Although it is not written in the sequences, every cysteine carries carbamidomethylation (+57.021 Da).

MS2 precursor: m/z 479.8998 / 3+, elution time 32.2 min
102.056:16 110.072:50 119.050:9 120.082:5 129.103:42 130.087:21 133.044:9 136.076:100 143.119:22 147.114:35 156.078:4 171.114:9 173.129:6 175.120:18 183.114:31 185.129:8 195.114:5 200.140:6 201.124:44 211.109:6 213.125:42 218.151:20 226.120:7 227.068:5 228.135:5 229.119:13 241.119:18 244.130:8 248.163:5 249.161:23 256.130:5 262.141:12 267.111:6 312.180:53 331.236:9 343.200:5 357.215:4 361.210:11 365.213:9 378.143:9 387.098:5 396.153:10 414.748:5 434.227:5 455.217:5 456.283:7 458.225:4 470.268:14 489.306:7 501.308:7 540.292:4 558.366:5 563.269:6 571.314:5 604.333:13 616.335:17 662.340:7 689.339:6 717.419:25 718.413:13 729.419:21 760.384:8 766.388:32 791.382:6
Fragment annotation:
175.120,y1 +R
312.180,y2 +H
540.292,y4 +ID
766.388,y6 +PE
249.161,a2
378.143,int. EEH-H2O
396.153,int. EEH
455.217,int. PEID
102.056,Imm-E
110.072,Imm-H
136.076,Imm-Y
Potential peptides:
1. YIEEHPEIDHR - 0.90
Modifications: none
Chemical formula: C63H92N18O21
Calculated monoisotopic mass: 1436.6684 Da
Mass error: +6.3 ppm
Matched intensity: 34%
Bonds covered: 4 of 10
Protein: Threonine dehydratase (ILV1, Q59P56)
Position in protein: 348-358
Measured neutral mass: 1436.678 Da

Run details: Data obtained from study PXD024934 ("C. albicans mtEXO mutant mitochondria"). Taxonomy: Candida albicans. Conditions of this sample: material: isolated mitochondria; extract: FASP trypsin digest. The protein sample was treated with trypsin for digestion. Fragmentation: HCD; instrument: LTQ Orbitrap Elite.